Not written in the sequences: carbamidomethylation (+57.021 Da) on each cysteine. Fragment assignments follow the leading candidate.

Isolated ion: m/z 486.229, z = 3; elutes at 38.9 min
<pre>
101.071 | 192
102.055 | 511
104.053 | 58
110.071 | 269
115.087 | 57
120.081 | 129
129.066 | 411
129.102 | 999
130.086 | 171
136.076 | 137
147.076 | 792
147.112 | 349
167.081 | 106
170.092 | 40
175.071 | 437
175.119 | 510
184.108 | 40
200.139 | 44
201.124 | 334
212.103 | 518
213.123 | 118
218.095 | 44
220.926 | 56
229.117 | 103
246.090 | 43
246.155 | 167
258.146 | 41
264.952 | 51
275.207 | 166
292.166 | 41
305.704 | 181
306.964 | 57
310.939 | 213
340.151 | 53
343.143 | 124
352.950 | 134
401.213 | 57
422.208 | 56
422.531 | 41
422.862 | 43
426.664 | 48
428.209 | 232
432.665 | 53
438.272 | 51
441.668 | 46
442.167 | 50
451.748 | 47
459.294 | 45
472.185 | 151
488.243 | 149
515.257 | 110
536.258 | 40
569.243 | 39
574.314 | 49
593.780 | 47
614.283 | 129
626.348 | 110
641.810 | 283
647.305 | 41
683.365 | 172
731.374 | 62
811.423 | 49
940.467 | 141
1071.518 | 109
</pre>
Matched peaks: {"y_1": 147.112, "y_2": 275.207, "y_3": 438.272, "y_5": 626.348, "y_6": 683.365, "y_7": 811.423, "y_8": 940.467, "y_9": 1071.518, "y_9++": 536.258, "y_11++": 641.810, "y_11+++": 428.209, "b_2": 175.071, "y_1-H2O": 129.102, "y_1-NH3": 130.086, "a_2": 147.076, "PNM internal": 343.143, "PNME internal": 472.185, "immonium Q": 101.071, "immonium E": 102.055, "immonium M": 104.053, "immonium Y": 136.076}
Proposed peptides: {"SSPNMEQGSTYKK": "99%"}
Calculated monoisotopic mass: 1455.6664 Da | Intensity explained: 52% | Bonds covered: 9 of 12 | Protein match: Pleckstrin-2 (PLEK2, Q9NYT0) | Organism: Homo sapiens

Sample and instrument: Source species: Homo sapiens. Sample details: strain: primary erythroid progenitor (CFU-E) cells; material: whole cell lysate; clinical group: healthy donor; treatment: unstimulated, growth factor deprived; method: label-free LC-MS/MS, Q Exactive. Enzymatic digestion was performed using trypsin. Fragmentation = HCD.